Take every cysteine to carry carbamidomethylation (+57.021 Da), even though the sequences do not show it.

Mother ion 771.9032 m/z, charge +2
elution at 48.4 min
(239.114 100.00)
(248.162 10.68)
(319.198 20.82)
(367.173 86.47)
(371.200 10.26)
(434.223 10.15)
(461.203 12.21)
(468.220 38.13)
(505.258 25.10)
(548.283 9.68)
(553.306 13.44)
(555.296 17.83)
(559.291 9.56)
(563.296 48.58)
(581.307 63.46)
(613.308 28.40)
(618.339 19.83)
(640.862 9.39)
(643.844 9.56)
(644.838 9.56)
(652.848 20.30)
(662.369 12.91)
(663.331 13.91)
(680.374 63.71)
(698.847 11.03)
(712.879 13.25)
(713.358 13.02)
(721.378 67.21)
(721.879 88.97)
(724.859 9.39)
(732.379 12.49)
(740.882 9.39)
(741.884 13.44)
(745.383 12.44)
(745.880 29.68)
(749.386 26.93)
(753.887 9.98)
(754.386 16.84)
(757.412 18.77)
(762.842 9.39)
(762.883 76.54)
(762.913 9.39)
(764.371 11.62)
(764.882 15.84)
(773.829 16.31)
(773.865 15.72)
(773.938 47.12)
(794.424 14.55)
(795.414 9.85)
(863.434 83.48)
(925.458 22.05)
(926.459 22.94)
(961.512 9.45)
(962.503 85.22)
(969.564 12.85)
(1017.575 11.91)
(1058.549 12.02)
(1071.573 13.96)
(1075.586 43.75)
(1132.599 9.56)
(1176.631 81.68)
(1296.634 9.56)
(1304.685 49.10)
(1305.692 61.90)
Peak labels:
| m/z | ion |
|---|---|
| 239.114 | b2 |
| 248.162 | y2 |
| 319.198 | y3 |
| 367.173 | b3 |
| 434.223 | y4 |
| 468.220 | b4 |
| 505.258 | y5 |
| 553.306 | a5 |
| 555.296 | b10^2+ |
| 563.296 | b5-H2O |
| 581.307 | b5 |
| 618.339 | y6 |
| 643.844 | y12-H2O^2+ |
| 652.848 | y12^2+ |
| 662.369 | b6-H2O |
| 680.374 | b6 |
| 698.847 | b13^2+ |
| 721.378 | y13^2+ |
| 721.879 | y13^2+ iso1 |
| 749.386 | y7 |
| 794.424 | b7 |
| 863.434 | y8 |
| 925.458 | b8 |
| 926.459 | b8 iso1 |
| 962.503 | y9 |
| 1058.549 | y10-NH3 |
| 1075.586 | y10 |
| 1176.631 | y11 |
| 1304.685 | y12 |
| 1305.692 | y12 iso1 |
Candidate: THQTIVNMLADATK
Assignment confidence: 99%
PTMs: none | Error: +3.0 ppm | Matched intensity: 69% | Cleavages seen: 13 of 13 | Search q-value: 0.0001 | Neutral mass: 1541.792 Da | Order not shown by the fragments: none

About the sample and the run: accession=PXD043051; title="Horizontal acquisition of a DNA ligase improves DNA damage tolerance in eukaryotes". The sample was prepared from Adineta vaga. Recorded for this sample: material: whole animal soluble protein extract. Cleaved with trypsin. Measured on timsTOF Pro.